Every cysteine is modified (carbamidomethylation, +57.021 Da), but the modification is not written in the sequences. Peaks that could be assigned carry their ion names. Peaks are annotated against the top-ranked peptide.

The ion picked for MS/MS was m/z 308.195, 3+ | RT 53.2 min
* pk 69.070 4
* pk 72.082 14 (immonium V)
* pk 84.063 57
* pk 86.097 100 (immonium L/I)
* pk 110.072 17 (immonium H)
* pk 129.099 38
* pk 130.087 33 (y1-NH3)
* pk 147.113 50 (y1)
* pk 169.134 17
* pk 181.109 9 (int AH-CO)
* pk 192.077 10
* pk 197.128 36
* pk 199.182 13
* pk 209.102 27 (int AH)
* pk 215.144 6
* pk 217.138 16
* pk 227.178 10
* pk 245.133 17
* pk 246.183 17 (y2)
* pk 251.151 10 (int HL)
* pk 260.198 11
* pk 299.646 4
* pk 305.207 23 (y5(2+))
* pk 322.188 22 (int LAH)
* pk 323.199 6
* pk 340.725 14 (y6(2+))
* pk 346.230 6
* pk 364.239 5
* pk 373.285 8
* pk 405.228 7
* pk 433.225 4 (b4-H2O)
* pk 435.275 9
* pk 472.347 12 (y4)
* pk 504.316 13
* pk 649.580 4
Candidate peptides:
1. ELAHLIVK (0.99)
Theoretical neutral mass: 921.5648 Da | Intensity explained: 54% | Bonds covered: 5 of 7 | From protein: Aminopeptidase PepS (pepS, A0A0H2ZQA9) | Residues: 40-47 | Protein's organism: Streptococcus pneumoniae | Order taken from the database: E1-L2

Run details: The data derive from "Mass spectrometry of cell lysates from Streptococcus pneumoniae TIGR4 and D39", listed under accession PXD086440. The study's record names Streptococcus pneumoniae TIGR4 and Streptococcus pneumoniae D39. Sample details: strain: TIGR4; genotype: wild type; material: cell lysate; extract: size-exclusion fractions 4-5, >10 kDa, SDS-PAGE band. The proteins underwent trypsin digestion. Source instrument: Q Exactive HF.